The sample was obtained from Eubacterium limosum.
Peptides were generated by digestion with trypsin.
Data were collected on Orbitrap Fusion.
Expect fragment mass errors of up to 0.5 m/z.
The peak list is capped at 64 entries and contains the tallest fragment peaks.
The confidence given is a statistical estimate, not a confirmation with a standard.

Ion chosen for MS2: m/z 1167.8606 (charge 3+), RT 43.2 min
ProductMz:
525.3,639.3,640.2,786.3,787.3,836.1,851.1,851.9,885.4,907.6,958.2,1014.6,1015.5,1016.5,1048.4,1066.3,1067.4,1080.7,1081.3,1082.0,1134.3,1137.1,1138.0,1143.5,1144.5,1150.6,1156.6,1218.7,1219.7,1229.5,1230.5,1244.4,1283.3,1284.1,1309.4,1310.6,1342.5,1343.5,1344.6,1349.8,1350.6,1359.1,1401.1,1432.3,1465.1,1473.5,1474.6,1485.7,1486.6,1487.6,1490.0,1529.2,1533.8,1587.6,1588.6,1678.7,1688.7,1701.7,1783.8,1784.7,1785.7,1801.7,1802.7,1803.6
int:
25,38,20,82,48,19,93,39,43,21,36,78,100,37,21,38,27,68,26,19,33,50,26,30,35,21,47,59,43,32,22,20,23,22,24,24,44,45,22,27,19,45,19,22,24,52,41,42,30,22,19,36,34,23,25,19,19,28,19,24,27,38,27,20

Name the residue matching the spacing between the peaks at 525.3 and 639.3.
Gap of 114.0 observed, consistent with residue mass 114.0 for asparagine (N).

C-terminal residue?
It is lysine (K).

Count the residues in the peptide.
Its length is 31 residues.

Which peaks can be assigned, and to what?
m/z 525.3: y4
m/z 639.3: y5 +N
m/z 786.3: y6 +F
m/z 885.4: y7 +V
m/z 1143.5: y9 +EE
m/z 1485.7: y12 +DNL
m/z 851.1: y14(2+) +SQ
m/z 907.6: y15(2+) +L
m/z 958.2: y16(2+) +T
m/z 1080.7: y18(2+) +MN
m/z 1137.1: y19(2+) +L
m/z 1218.7: y20(2+) +Y
m/z 1283.3: y21(2+) +E
m/z 1465.1: y24(2+) +EYA
m/z 1529.2: y26(2+) +GA
m/z 1229.5: b12
m/z 1342.5: b13 +L
m/z 1473.5: b14 +M
m/z 1587.6: b15 +N
m/z 1688.7: b16 +T
m/z 1801.7: b17 +L
m/z 1244.4: b23(2+)
m/z 1359.1: b25(2+) +EV
m/z 1432.3: b26(2+) +F
m/z 1678.7: b30(2+)
m/z 1048.4: b11-H2O
m/z 836.1: b16-H2O(2+)
m/z 1783.8: b17-H2O
m/z 1784.7: b17-NH3
m/z 1349.8: b25-H2O(2+)
m/z 1014.6: y8 or y17(2+)
m/z 1066.3: b11 or b20(2+)
m/z 1309.4: b24(2+) or y22-H2O(2+)
m/z 640.2: y5 iso1
m/z 787.3: y6 iso1
m/z 1230.5: b12 iso1
m/z 1343.5: b13 iso1
m/z 1474.6: b14 iso1
m/z 1486.6: y12 iso1
m/z 1588.6: b15 iso1
m/z 1785.7: b17-NH3 iso1
m/z 1802.7: b17 iso1

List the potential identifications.
DTGATGAEYAEYLMNTLSQDNLEEVFNSYQK
Assignment confidence: 99%